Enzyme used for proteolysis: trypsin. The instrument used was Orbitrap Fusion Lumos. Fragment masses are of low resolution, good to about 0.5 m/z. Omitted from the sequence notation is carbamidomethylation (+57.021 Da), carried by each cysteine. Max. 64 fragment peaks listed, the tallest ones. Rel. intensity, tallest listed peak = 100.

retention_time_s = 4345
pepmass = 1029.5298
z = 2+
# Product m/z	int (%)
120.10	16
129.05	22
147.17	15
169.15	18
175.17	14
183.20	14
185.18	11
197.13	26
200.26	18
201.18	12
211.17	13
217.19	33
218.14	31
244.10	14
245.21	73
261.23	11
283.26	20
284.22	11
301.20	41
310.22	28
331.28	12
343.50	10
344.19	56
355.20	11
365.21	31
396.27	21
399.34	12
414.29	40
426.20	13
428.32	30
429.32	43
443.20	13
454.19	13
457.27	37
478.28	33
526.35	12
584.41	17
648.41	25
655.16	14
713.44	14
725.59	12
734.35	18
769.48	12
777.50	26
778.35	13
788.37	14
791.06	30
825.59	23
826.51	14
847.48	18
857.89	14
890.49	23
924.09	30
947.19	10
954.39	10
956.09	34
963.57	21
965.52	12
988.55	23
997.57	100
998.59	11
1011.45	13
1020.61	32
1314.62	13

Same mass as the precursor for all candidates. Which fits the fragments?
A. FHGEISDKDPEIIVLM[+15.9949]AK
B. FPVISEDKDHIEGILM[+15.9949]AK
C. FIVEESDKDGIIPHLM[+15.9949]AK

FPVISEDKDHIEGILM[+15.9949]AK, listed as B. Matches among the b and y ions: 8 for A, 17 for B and 9 for C.

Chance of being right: 0.99
Interpreted peaks:
  129.05 y1-H2O
  147.17 y1
  217.19 a2
  245.21 b2
  344.19 b3
  365.21 y3
  429.32 a4
  457.27 b4
  478.28 y4
  526.35 b5-H2O
  648.41 y6
  734.35 b13^2+
  777.50 y7
  778.35 y7 13C
  788.37 b7
  791.06 b14^2+
  847.48 b15^2+
  857.89 y15^2+
  890.49 y8
  956.09 y17^2+
  1020.61 parent-H2O^2+